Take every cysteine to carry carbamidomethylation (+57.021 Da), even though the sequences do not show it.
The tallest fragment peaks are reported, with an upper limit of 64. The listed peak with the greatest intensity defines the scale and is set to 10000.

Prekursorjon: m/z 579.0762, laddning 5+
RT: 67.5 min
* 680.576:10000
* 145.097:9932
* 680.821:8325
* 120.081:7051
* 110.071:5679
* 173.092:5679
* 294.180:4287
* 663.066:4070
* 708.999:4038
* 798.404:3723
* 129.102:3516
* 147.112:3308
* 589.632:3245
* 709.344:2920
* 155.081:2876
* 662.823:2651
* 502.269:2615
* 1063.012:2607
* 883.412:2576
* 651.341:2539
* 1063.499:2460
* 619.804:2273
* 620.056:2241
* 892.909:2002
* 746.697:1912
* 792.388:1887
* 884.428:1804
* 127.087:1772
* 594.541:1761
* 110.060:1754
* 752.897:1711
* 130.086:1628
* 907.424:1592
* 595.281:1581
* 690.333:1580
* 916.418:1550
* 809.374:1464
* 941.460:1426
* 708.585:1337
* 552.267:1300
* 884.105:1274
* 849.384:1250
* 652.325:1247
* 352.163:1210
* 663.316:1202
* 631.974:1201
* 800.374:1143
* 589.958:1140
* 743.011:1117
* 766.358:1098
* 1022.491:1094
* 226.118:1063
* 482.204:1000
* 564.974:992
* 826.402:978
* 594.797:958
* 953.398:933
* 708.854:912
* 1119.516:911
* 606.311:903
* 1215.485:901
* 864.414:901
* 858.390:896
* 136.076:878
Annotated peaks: 145.097 (a2), 120.081 (imm F), 110.071 (imm H), 173.092 (b2), 294.180 (y2), 708.999 (y18 3+), 798.404 (y6), 129.102 (y1-H2O), 147.112 (y1), 589.632 (y14 3+), 155.081 (b2-H2O), 502.269 (y12 3+), 1063.012 (y18 2+), 883.412 (y23 3+), 651.341 (y5), 746.697 (y19 3+), 792.388 (y20 3+), 752.897 (y12 2+), 130.086 (y1-NH3), 941.460 (y15 2+), 552.267 (y4), 1022.491 (y8), 226.118 (b3-H2O), 864.414 (y22 3+)
First choice: ATAGDTHLGGEDFDNRLVSHFVEEFK
ID confidence: secure, 99%
Close rivals: none in contention
PTMs: none | Precursor mass error: -2.6 ppm | Intensity explained: 50% | Bonds covered: 15 of 25 | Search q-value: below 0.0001 | Precursor neutral mass: 2890.345 Da | Order taken from the database: A1-T2, D5-T6, G9-E11, F13-D14, N15-V18, S19-H20

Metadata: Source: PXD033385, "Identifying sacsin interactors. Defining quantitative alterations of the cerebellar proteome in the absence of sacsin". The study's record names Homo sapiens and Mus musculus. Experimental condition: strain: C57BL/6; material: cerebellum; genotype: Sacs knockout; extract: whole tissue lysate (8 M urea); method: Orbitrap Exploris 480. Proteolysis was carried out with trypsin. Fragmentation type: HCD.